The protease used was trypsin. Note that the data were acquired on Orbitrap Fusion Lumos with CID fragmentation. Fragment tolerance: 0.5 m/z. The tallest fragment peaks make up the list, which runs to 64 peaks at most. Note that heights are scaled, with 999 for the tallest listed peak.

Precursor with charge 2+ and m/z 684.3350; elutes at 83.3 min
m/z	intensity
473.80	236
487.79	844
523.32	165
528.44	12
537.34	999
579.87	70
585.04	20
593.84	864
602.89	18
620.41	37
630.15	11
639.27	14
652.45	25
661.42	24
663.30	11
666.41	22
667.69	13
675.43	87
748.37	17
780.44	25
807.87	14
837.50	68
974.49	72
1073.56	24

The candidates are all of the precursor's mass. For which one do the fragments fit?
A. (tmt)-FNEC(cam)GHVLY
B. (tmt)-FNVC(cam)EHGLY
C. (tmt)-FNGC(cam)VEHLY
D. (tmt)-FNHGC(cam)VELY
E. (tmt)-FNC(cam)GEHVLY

Result: A, (tmt)-FNEC(cam)GHVLY. The matched b and y ions number 9 for A, 3 for B, 4 for C, 4 for D and 6 for E.

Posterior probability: 99%
Fragment ions:
| m/z | ion |
|---|---|
| 537.34 | b7 2+ |
| 593.84 | b8 2+ |
| 487.79 | b6 2+ |
| 675.43 | prec-H2O 2+ |
| 837.50 | b5 |
| 620.41 | b3 |
| 780.44 | b4 |
| 1073.56 | b7 |